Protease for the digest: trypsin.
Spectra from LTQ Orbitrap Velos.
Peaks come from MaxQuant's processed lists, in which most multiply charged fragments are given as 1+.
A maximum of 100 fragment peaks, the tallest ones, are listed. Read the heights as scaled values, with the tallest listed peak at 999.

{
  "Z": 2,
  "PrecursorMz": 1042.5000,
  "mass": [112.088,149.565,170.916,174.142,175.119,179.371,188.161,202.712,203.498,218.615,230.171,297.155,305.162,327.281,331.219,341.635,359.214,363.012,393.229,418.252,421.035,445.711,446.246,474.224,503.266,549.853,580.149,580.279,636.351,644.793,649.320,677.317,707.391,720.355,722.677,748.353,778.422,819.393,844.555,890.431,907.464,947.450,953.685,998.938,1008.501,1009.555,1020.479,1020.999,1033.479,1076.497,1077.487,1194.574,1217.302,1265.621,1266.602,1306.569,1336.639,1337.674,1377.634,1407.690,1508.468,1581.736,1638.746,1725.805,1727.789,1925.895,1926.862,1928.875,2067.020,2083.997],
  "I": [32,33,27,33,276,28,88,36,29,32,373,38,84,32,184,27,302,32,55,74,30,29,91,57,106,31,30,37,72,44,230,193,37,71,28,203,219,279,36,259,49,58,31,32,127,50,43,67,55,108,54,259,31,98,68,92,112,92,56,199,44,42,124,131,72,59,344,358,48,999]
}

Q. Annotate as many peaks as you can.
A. y1 175.119, y3 393.229, y6 636.351, y7 707.391, y8 778.422, y9 907.464, y10 1008.501, y12 1194.574, y13 1265.621, y14 1336.639, y15 1407.690, y16 1581.736, y17 1638.746, y18 1725.805, b1 359.214, b2 446.246, b3 503.266, b4 677.317, b5 748.353, b6 819.393, b7 890.431, b8 947.450, b9 1076.497, b11 1306.569, b12 1377.634, y2-NH3 305.162, a1 331.219, a2 418.252, a4 649.320, a5 720.355, precursor-H2O 2+ 1033.479, precursor 2083.997, immonium R-NH3 112.088, whole tag 230.171

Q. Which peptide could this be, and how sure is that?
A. [TMT6plex]-ESGC[Propionamide]AAAGETEAAAATAFR
Probability: 0.99
Also possible: nothing close

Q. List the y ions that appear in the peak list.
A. y1, y3, y6, y7, y8, y9, y10, y12, y13, y14, y15, y16, y17 and y18.